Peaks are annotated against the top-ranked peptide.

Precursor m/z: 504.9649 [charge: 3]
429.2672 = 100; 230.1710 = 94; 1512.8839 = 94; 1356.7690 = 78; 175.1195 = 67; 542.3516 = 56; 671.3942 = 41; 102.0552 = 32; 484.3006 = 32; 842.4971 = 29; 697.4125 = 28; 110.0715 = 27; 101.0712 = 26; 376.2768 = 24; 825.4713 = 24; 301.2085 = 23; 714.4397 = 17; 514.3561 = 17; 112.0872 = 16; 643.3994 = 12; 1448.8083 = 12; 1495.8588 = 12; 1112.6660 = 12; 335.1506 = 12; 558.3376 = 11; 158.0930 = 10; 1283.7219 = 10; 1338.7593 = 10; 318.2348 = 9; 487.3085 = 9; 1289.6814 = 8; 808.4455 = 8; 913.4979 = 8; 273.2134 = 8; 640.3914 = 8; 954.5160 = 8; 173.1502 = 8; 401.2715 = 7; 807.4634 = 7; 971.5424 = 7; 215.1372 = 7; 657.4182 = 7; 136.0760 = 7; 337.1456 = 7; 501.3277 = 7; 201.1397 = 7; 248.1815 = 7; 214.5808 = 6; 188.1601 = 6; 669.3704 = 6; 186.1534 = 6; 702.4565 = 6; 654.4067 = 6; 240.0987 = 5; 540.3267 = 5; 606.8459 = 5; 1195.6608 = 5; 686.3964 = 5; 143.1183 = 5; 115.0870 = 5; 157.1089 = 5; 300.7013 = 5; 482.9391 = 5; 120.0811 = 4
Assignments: {"101.0712": "immonium Q", "102.0552": "immonium E", "112.0872": "immonium R-NH3", "157.1089": "y1-H2O+", "158.0930": "y1-NH3+", "175.1195": "y1+", "230.1710": "tag ion", "273.2134": "a1+", "300.7013": "y5++", "301.2085": "b1+", "401.2715": "a2+", "429.2672": "b2+", "484.3006": "y4-NH3+", "501.3277": "y4+", "514.3561": "a3+", "542.3516": "b3+", "606.8459": "y11++", "640.3914": "y6-NH3+", "643.3994": "a4+", "657.4182": "y6+", "671.3942": "b4+", "697.4125": "y7-NH3+", "714.4397": "y7+", "825.4713": "y8-NH3+", "842.4971": "y8+", "913.4979": "b7+", "954.5160": "y9-NH3+", "971.5424": "y9+", "1195.6608": "y11-NH3+", "1512.8839": "prec+"}
Peptide call: [TMT6plex]-AQLEQGGVGIRR
Confidence: almost certain, 99%
Modifications: a TMT 6/10/11-plex tag on the N-terminus
Explained intensity: 69%
Bond coverage: 9 of 11
Protein: Coiled-coil and C2 domain-containing protein 1A (CC2D1A, Q6P1N0)
Taxon: Homo sapiens
Observed mass: 1511.873 Da

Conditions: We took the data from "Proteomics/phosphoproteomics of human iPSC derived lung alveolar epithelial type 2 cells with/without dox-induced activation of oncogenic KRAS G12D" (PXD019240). The sample was prepared from Homo sapiens. Recorded for this sample: strain: iPSC line with NKX2-1 GFP and SFTPC tdTomato reporters; material: iPSC-derived alveolar epithelial type 2 cells; genotype: doxycycline-inducible KRAS G12D in AAVS1; extract: whole proteome; tmt mix: doxycycline vs vehicle. Digestion enzyme: trypsin. Instrument used: Q Exactive HF-X. Peaks come from MaxQuant's processed lists, in which most multiply charged fragments are given as 1+.